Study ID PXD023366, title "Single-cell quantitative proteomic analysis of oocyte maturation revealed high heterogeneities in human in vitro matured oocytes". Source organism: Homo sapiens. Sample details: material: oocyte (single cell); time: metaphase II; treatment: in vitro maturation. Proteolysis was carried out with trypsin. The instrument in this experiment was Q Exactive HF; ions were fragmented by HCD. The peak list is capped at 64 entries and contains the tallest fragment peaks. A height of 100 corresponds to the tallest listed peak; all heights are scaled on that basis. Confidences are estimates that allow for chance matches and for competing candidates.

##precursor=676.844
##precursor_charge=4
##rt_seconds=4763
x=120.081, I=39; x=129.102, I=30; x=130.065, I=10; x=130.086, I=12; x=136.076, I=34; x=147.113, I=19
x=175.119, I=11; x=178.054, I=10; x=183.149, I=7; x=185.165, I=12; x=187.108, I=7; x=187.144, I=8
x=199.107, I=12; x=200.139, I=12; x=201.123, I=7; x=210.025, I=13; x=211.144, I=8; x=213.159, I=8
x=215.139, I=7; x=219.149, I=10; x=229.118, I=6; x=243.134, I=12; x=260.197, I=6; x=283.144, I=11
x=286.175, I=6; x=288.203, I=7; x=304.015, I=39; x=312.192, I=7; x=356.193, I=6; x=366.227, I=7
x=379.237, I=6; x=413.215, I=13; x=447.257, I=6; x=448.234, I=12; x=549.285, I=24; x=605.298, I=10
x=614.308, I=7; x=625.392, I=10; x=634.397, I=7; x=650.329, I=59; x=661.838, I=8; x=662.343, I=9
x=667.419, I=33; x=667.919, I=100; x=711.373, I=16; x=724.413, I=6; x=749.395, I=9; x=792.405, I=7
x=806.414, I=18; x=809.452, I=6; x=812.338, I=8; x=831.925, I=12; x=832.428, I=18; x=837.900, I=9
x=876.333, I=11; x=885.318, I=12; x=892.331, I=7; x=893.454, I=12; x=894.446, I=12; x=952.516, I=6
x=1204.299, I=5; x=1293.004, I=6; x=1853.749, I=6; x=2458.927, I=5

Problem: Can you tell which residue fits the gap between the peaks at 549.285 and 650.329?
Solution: It works out to 101.044, which fits threonine (T) (residue mass 101.048).

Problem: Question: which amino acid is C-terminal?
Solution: R, arginine.

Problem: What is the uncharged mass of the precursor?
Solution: Result 2703.347 Da; calc: (m/z − 1.00728) × 4.

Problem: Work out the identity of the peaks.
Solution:
175.119  y1
288.203  y2
448.234  y3
549.285  y4
650.329  y5
749.395  y6
806.414  y7
893.454  y8
211.144  b2
312.192  b3
605.298  b11++
661.838  b12++
711.373  b13++
831.925  b16-H2O++
832.428  b16-NH3++
183.149  a2
136.076  immonium Y
662.343  b12++ isotope

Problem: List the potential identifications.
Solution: LPTPTYGDLNHLVSATMSGVTTC(+57.02)LR 99%

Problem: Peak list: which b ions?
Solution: b2, b3, b11, b12 and b13.

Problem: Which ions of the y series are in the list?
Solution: y1, y2, y3, y4, y5, y6, y7 and y8.

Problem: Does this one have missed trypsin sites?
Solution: No missed cleavages.